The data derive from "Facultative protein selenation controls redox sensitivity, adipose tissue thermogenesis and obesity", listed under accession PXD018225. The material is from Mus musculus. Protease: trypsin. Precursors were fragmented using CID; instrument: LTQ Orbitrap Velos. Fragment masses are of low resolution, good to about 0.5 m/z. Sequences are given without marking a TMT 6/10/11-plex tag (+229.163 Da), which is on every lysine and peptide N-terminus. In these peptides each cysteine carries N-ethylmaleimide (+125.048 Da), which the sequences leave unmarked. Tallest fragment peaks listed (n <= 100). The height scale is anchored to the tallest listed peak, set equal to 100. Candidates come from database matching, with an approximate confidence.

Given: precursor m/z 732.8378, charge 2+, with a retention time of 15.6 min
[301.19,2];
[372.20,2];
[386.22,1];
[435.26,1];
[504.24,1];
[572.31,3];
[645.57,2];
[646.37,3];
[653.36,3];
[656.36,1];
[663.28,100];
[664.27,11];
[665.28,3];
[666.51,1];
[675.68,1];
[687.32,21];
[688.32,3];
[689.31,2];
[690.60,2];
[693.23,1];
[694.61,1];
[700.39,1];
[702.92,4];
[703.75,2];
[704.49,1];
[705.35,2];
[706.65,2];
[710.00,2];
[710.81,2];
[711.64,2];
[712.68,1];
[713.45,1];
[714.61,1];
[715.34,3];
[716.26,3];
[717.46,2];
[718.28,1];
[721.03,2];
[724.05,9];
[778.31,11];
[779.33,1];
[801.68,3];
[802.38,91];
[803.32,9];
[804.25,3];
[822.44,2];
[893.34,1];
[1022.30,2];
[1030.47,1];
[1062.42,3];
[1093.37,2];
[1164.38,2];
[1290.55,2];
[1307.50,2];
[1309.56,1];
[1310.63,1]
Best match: AAAEDDPYCR (prob. 0.99)
Modified residues: only the fixed ones
Elemental formula: C59[13C]4H94N15[15N]O22S
Matched intensity: 79%
Bond coverage: 7 of 9
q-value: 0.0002
Observed mass: 1463.661 Da
What each peak is: 301.19 is b1+ | 372.20 is b2+ | 572.31 is b4+ | 646.37 is y4-NH3+ | 663.28 is y4+ | 664.27 is y4+ M+1 | 687.32 is b5+ | 688.32 is b5+ M+1 | 724.05 is prec-H2O++ | 778.31 is y5+ | 779.33 is y5+ M+1 | 802.38 is b6+ | 803.32 is b6+ M+1 | 1062.42 is b8+ | 1164.38 is y9+ | 1290.55 is b9+